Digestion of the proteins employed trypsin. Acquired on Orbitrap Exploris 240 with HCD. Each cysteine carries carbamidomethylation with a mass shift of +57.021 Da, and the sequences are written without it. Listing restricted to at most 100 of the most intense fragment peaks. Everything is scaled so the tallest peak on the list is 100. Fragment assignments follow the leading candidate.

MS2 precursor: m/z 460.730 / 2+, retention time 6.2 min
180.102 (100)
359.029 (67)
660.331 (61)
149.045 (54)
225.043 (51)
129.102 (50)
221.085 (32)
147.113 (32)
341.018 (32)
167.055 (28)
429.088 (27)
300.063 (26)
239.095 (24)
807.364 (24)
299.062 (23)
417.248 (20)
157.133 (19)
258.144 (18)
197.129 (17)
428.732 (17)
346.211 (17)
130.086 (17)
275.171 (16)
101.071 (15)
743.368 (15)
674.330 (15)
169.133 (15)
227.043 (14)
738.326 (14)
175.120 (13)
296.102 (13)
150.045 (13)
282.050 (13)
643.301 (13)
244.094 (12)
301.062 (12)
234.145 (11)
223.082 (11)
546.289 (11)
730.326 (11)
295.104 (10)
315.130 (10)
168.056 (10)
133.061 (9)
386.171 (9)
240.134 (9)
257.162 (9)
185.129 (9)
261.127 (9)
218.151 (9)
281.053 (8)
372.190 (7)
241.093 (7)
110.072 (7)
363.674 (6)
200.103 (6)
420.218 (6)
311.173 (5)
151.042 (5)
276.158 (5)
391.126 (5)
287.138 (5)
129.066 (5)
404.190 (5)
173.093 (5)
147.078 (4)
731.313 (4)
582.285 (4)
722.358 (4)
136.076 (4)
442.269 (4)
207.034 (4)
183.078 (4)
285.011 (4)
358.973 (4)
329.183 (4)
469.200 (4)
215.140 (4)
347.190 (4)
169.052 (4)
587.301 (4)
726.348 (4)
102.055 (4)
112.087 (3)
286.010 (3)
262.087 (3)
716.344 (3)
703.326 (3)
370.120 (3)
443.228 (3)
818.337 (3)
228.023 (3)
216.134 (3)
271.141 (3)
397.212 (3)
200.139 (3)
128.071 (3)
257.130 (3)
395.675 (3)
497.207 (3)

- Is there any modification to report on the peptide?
  Yes, the peptide carries oxidation on M2.

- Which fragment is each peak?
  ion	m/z
y(1) +K	147.113
y(2) +Q	275.171
y(3) +A	346.211
y(4) +A	417.248
y(5) +E	546.289
y(6) +N	660.331
y(7) +M(ox)	807.364
y(7)^2	404.190
b(2) +LM(ox)	261.127
y(1)-H2O	129.102
y(1)-NH3	130.086
y(2)-H2O	257.162
y(2)-NH3	258.144
y(3)-NH3	329.183
y(6)-NH3	643.301
y(7)-CH4SO	743.368
y(7)-CH4SO^2	372.190
y(7)-NH3^2	395.675
b(2)-CH4SO	197.129
b(3)-CH4SO	311.173
b(6)-CH4SO	582.285
parent-CH4SO^2	428.732
imm(Q)	101.071
imm(E)	102.055

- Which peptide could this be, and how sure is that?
  LM(ox)NEAAQK
Reliability: very strong

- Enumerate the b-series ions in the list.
  b2.

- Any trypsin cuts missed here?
  None present.